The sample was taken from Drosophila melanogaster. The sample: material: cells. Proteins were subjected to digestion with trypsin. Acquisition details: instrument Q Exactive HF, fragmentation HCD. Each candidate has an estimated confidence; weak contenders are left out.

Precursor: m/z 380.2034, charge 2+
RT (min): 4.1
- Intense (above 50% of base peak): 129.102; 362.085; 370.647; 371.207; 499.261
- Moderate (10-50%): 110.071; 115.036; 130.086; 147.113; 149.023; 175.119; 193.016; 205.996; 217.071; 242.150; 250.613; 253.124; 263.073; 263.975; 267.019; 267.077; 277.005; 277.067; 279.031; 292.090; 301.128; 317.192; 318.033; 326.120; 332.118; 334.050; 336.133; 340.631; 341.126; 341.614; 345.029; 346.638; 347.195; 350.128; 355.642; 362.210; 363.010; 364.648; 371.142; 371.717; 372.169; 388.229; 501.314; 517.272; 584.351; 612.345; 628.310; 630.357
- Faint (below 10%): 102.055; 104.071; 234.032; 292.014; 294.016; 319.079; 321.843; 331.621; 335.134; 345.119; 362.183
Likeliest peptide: ELEAAAR
Assignment confidence: fairly high
Modifications: none
Chemical formula: C31H54N10O12
Theoretical neutral mass: 758.3923 Da
Error: -0.0 ppm
Cleavages seen: 5 of 6
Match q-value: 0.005
Protein match: Telomere-associated protein RIF1 (Rif1, Q9XZ34)
Order taken from the database: none
Identified fragments:
175.119,y1 +R
317.192,y3 +AA
388.229,y4 +A
517.272,y5 +E
630.357,y6 +L
371.207,y4-NH3
499.261,y5-H2O
612.345,y6-H2O
102.055,a1